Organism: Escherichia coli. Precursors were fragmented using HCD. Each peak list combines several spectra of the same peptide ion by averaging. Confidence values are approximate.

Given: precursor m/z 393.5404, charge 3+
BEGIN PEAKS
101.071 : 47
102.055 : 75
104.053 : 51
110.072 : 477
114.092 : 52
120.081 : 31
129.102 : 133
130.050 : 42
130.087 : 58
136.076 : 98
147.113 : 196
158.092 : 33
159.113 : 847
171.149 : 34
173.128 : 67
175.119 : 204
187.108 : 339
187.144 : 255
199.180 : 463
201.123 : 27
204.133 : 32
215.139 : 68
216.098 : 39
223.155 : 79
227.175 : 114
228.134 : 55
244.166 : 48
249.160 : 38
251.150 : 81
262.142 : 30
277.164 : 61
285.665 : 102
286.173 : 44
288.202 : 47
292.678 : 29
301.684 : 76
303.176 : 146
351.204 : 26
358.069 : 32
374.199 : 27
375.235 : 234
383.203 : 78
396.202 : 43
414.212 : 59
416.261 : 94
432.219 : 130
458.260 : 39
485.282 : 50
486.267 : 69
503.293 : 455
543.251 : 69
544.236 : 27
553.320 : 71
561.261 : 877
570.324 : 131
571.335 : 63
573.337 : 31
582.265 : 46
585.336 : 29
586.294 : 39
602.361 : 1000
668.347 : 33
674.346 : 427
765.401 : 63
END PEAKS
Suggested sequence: HLYPDHQIR - near certain
Calculated mass: 1177.5992 Da
Share of listed intensity explained: 18%
Source protein: Protein CbrA (cbrA, P31456)
Order not shown by the fragments: H1-L2
Annotation: imm. Q at 101.07, imm. H at 110.07, imm. Y at 136.08, y1-NH3 at 158.09, y1 at 175.12, a2 at 223.16, b2 at 251.15, y4(2+) at 277.16, y2 at 288.20, y6-H2O(2+) at 374.20, y6(2+) at 383.20, b3-H2O at 396.20, b3 at 414.21, y3 at 416.26, y4 at 553.32, y5 at 668.35, y6 at 765.40